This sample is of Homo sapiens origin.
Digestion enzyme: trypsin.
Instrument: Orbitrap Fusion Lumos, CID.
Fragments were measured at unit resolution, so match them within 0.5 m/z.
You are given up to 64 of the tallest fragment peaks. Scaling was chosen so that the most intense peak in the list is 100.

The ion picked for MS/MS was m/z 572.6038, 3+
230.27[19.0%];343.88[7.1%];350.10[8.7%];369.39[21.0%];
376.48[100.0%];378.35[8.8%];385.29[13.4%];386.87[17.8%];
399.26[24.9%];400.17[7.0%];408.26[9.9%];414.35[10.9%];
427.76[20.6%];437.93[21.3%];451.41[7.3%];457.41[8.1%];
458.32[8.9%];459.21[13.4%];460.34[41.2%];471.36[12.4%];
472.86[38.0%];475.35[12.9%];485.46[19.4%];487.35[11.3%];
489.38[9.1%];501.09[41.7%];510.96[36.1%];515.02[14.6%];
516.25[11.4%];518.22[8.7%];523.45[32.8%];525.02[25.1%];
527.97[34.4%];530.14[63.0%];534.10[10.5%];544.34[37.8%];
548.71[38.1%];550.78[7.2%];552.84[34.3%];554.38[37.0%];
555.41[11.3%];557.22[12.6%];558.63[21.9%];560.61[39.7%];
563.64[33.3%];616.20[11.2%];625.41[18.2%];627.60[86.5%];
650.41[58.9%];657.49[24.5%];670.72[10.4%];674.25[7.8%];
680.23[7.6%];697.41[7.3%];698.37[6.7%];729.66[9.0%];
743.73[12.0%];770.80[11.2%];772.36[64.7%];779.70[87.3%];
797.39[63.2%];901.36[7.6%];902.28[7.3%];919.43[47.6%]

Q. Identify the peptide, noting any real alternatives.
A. [+229.1629]-ALENDFFNS[+79.9663]PPR, probability 99%

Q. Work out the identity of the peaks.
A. 369.39 y3 | 399.26 y6^2+ | 414.35 b2 | 451.41 b6-H2O^2+ | 460.34 b6^2+ | 472.86 y7^2+ | 518.22 y4-H2O | 525.02 b7-H2O^2+ | 530.14 y8^2+ | 534.10 b7^2+ | 625.41 b9-H3PO4^2+ | 650.41 y5 | 657.49 b4 | 772.36 b5 | 797.39 y6 | 901.36 b6-H2O | 919.43 b6

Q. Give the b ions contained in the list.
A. b2, b4, b5, b6 and b7.

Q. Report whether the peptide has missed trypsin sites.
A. None.

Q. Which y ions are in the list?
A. y3, y5, y6, y7 and y8.